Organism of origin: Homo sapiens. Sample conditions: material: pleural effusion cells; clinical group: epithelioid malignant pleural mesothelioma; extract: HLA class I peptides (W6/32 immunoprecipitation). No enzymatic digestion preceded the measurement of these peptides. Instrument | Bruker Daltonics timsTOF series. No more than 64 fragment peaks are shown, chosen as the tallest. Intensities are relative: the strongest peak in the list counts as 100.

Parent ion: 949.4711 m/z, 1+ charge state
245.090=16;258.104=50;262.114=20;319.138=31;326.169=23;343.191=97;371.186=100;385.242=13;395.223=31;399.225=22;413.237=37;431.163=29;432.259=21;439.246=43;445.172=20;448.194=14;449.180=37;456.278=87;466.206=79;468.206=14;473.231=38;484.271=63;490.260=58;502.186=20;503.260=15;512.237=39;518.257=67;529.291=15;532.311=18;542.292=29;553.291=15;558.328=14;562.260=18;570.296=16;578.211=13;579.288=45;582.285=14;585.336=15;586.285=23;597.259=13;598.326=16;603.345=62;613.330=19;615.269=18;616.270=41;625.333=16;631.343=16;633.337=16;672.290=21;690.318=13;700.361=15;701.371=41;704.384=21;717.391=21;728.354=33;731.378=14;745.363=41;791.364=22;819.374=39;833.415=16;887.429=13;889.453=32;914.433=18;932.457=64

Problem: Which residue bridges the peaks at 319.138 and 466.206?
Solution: Measured gap 147.068 versus residue mass 147.068: a match to phenylalanine (F).

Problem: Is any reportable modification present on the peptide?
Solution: Negative.

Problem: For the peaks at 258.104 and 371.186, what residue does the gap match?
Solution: The peaks are 113.082 apart, matching leucine or isoleucine (L/I) with residue mass 113.084.

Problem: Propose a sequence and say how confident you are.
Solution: AEGLIFNW (prob. 0.98)

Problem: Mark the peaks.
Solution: 258.104 b3, 319.138 y2, 343.191 a4, 371.186 b4, 413.237 internal-EGLI, 448.194 y3-18, 456.278 a5, 466.206 y3, 484.271 b5, 562.260 y4-17, 579.288 y4, 603.345 a6, 613.330 b6-18, 631.343 b6, 717.391 a7, 728.354 b7-17, 745.363 b7, 932.457 precursor-17